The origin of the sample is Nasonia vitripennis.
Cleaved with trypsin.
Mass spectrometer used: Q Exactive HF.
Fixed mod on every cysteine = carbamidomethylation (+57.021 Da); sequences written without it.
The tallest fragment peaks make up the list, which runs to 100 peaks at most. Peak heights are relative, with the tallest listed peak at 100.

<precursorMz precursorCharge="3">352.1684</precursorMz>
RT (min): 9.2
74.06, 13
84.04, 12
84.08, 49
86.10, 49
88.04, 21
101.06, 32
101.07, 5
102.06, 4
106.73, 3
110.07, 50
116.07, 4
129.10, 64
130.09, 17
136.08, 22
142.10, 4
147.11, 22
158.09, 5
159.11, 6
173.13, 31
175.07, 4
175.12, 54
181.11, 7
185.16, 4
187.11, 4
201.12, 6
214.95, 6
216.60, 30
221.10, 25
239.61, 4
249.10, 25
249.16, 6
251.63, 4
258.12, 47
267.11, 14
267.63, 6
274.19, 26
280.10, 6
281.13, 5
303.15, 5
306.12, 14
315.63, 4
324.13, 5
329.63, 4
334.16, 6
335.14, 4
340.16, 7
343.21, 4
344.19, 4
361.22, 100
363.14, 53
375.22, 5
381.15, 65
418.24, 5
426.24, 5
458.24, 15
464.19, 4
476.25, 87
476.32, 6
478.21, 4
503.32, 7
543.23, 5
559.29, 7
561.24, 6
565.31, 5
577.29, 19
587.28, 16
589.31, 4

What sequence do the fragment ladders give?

Precursor record: m/z 352.1684 | charge 3+ | neutral mass 1053.483 Da.

y fragments, read from the C-terminus, starting with one water and one proton (19.018):
y1 175.12: +156.10 = R
y2 274.19: +99.07 = V
y3 361.22: +87.03 = S
y4 476.25: +115.03 = D
y5 577.29: +101.04 = T
The gap from the last y ion to the whole peptide (MH+) is 477.20, which corresponds to a gap, not read here

Starting from a proton (1.007), the b series reads from the N-terminus:
b2 267.11: +266.10 = a gap that could be E + H
b3 324.13: +57.02 = G
b4 381.15: +57.02 = G
b5 478.21: +97.06 = P

What the steps support is <266.10>GGPTDSVR; they leave the rest open.

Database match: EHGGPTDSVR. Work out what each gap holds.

The gap of 266.10 is EH, calculated 266.102.
Total: 1053.484 Da calculated, 1053.483 Da from the precursor.

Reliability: confident
Ions assigned: {"y1": 175.12, "y2": 274.19, "y3": 361.22, "y3++": 181.11, "y4": 476.25, "y5": 577.29, "b2": 267.11, "b3": 324.13, "b4": 381.15, "b5": 478.21, "b5++": 239.61, "y1-NH3": 158.09, "y3-H2O": 343.21, "y4-H2O": 458.24, "y5-H2O": 559.29, "b2-H2O": 249.10, "b3-H2O": 306.12, "b4-H2O": 363.14, "b6-H2O": 561.24, "b6-H2O++": 281.13, "a1": 102.06, "internal SV-CO": 159.11, "internal SV": 187.11, "immonium T": 74.06, "immonium E-H2O": 84.04, "immonium D": 88.04, "immonium H": 110.07}